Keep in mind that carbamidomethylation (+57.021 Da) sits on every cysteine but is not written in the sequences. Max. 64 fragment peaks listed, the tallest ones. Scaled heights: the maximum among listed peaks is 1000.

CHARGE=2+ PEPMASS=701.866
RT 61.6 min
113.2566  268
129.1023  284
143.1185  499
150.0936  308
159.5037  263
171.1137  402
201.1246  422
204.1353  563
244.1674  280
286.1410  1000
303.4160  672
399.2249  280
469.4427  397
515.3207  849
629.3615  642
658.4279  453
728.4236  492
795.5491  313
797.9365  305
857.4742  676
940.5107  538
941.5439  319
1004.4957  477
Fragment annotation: {"204.1353": "y2", "515.3207": "y5", "629.3615": "y6", "728.4236": "y7", "857.4742": "y8", "1004.4957": "y9", "171.1137": "b2", "286.1410": "b3", "399.2249": "b4", "129.1023": "y1-18", "940.5107": "y9-64", "143.1185": "a2"}
Call: GLDIM[Oxidation]EVNPTLGK
Chance of being right: 99%
Also possible: -
Chemical formula: C60H103N15O21S
Theoretical neutral mass: 1401.7174 Da
Matched intensity: 63%
Backbone bonds with an ion: 8 of 12
Protein match: Arginase-1 (Arg1, Q61176)
Location: 272-284
Species: Mus musculus
Termini: one end was not made by the enzyme
Order not fixed by the main ion series: G1-L2, P9-L11, G12-K13

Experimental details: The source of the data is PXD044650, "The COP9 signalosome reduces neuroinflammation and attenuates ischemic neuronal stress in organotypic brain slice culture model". The sample under study is from Mus musculus. Conditions of this sample: strain: BV2; material: BV2 microglial cells lysate; time: 6 h. Proteins were cut into peptides with trypsin. What were the spectra measured on? Q Exactive HF.